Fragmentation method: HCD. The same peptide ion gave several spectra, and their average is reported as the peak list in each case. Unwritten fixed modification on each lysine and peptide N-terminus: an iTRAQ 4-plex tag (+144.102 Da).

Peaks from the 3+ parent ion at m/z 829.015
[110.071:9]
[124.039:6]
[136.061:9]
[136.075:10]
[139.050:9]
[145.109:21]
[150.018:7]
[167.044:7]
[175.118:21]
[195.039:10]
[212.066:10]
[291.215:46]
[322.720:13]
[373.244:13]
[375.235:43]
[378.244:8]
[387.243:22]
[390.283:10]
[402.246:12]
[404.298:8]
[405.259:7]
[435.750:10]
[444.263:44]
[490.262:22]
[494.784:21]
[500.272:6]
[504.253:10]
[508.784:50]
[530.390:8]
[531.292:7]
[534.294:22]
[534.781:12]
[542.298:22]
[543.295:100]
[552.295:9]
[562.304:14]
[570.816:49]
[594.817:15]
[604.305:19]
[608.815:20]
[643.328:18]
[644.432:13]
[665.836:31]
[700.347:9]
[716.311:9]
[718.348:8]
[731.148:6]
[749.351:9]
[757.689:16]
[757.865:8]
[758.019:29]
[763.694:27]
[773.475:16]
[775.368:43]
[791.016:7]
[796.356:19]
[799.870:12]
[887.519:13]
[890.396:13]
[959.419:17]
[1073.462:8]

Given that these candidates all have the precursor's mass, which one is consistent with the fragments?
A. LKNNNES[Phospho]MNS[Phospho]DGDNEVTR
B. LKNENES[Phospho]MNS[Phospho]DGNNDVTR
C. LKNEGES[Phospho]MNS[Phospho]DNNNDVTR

Final answer: B, LKNENES[Phospho]MNS[Phospho]DGNNDVTR.

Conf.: 99%
Matched peaks: [(543.295, "b7-H3PO4++"), (508.784, "b6++"), (444.263, "b5++"), (775.368, "y7"), (375.235, "y3"), (665.836, "b9-H3PO4++"), (387.243, "b4++"), (490.262, "y4"), (145.109, "tag ion"), (175.118, "y1"), (608.815, "b8-H3PO4++"), (604.305, "y5"), (796.356, "prec-H3PO4+++"), (959.419, "y9-H3PO4"), (773.475, "b4"), (644.432, "b3"), (890.396, "y8"), (322.720, "b3++"), (887.519, "b5"), (435.750, "b5-NH3++"), (718.348, "y6"), (1073.462, "y10-H3PO4"), (530.390, "b2"), (500.272, "b6-NH3++")]